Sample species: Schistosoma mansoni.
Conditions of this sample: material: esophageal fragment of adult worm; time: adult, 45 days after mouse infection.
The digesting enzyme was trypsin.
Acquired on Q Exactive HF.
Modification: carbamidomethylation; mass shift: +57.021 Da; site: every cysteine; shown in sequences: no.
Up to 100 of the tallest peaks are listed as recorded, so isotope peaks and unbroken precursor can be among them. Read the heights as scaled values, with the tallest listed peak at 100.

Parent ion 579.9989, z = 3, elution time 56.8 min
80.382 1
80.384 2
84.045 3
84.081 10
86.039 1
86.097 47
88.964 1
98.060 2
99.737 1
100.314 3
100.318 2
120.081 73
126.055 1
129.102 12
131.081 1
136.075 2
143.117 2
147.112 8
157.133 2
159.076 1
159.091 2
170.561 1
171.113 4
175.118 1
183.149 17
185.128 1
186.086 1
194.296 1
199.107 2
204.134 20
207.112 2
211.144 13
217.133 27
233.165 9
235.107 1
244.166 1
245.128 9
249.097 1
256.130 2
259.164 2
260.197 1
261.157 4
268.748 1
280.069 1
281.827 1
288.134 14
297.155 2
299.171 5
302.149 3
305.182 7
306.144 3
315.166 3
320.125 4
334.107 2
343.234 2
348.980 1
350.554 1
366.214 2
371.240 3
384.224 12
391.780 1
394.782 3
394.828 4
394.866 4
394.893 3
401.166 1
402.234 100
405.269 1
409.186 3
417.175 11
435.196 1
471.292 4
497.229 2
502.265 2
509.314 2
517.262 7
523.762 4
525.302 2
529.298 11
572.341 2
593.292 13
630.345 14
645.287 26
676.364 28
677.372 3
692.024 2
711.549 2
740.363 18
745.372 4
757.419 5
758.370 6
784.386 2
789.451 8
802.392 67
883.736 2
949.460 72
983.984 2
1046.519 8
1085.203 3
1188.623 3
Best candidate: IANLASGLQIGQTPINK
Reliability: good
PTMs: none | Calculated mass: 1736.9785 Da | Bond coverage: 7 of 16 | Residues whose order the peaks leave open: I1-A2, L4-I10, G11-Q12, P14-I15
Identified fragments: immonium L/I at 86.097, y1-H2O at 129.102, immonium K-NH3 at 84.081, y1 at 147.112, y7 at 757.419, b3 at 299.171, y2 at 261.157, y4 at 471.292, immonium Q-NH3 at 84.045, a2 at 157.133, y5 at 572.341, y2(2+) at 131.081, b2 at 185.128
Likely co-fragmented peptide: LPFGDLDPTGK/2 at m/z 580.30, with y2 at 204.134, b2 at 211.144, y3 at 305.182, y4 at 402.234, y5 at 517.262, y6 at 630.345, y7 at 745.372, b7 at 758.370, y8 at 802.392, y9 at 949.460, y10 at 1046.519